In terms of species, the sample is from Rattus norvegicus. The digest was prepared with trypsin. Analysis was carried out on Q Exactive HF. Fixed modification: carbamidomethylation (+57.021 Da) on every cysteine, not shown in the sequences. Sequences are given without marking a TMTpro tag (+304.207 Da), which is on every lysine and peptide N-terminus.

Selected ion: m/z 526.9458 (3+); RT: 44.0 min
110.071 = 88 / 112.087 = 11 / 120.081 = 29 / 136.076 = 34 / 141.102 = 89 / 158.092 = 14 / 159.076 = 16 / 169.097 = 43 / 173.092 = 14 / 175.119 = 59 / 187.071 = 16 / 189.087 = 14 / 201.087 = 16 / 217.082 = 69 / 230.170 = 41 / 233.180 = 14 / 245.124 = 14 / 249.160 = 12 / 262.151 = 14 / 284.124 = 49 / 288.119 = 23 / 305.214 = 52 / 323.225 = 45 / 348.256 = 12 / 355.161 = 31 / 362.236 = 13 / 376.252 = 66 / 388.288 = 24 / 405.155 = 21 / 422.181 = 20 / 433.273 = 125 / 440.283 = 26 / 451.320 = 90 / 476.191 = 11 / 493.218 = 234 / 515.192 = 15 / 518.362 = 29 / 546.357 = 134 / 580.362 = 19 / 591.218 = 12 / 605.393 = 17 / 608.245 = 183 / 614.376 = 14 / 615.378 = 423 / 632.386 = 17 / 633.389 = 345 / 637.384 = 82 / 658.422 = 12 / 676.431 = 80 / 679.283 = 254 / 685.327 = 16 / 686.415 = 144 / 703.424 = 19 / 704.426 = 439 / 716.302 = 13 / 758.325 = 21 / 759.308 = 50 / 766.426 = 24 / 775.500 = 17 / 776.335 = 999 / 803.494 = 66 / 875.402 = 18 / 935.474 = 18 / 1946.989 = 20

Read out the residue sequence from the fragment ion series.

The neutral mass of the precursor (m/z 526.9458, 3+) is 1577.816 Da.

The y series goes from the C-terminus, and its starting value is water plus a proton (19.018):
y1 175.119: +156.101 = R
y2 262.151: +87.032 = S
y3 422.181: +160.030 = C(+57.02)
y4 493.218: +71.037 = A
y5 608.245: +115.027 = D
y6 679.283: +71.038 = A
y7 776.335: +97.052 = P
y8 875.402: +99.067 = V
Interval from the last y ion to the full peptide (MH+): 703.42 = a stretch of undetermined residues

b fragments, read from the N-terminus, starting with one proton (1.007):
b1 376.252: +375.245 = A with the terminal +304.21
b2 433.273: +57.021 = G
b3 546.357: +113.084 = L/I
b4 633.389: +87.032 = S
b5 704.426: +71.037 = A
b6 803.494: +99.068 = V

The match is AGLSAVPADACSR (calculated mass 1577.816 Da). Telling L from I takes more than these masses.

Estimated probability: 0.99
Annotated peaks:
y1 +R	175.119
y2 +S	262.151
y3 +C	422.181
y4 +A	493.218
y5 +D	608.245
y6 +A	679.283
y7 +P	776.335
y8 +V	875.402
b1 +A	376.252
b2 +G	433.273
b3 +L	546.357
b4 +S	633.389
b5 +A	704.426
b6 +V	803.494
y1-17	158.092
y2-17	245.124
y3-17	405.155
y4-17	476.191
y5-17	591.218
y7-18	758.325
y7-17	759.308
b4-18	615.378
b5-18	686.415
a1	348.256
a3	518.362
a4	605.393
a5	676.431
a6	775.500
int(PA-28)	141.102
int(SA)	159.076
int(PA)	169.097
int(AD)	187.071
int(PAD)	284.124
int(PADA)	355.161
int(PADAC)	515.192
immonium R-17	112.087
cleaved tag	305.214